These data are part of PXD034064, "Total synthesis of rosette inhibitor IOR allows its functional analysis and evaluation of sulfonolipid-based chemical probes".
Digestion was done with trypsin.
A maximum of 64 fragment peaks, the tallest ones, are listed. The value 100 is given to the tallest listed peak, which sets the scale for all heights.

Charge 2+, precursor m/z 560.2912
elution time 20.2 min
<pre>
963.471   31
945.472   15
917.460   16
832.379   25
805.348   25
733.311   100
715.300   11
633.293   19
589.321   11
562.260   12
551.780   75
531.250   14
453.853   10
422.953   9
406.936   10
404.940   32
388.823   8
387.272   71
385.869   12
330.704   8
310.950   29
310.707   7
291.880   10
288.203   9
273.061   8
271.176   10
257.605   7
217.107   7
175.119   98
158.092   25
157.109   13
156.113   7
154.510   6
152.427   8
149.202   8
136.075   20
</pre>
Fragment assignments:
mz,ion
157.109,y1-H2O
158.092,y1-NH3
175.119,y1
271.176,y2-NH3
288.203,y2
387.272,y3
531.250,b5
551.780,precursor-NH3(2+)
715.300,b7-H2O
733.311,b7
832.379,b8
945.472,b9
963.471,y9
Sequences that fit:
#1 RSASESDVLR [firm, 99%]
Chemical formula: C44H78N16O18
Theoretical neutral mass: 1118.5680 Da
Precursor error: -0.1 ppm
Share of listed intensity explained: 63%
Backbone bonds with an ion: 5 of 9
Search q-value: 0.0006
Species: Salpingoeca rosetta
Observed mass: 1118.568 Da
Order taken from the database: S2-E5, S6-D7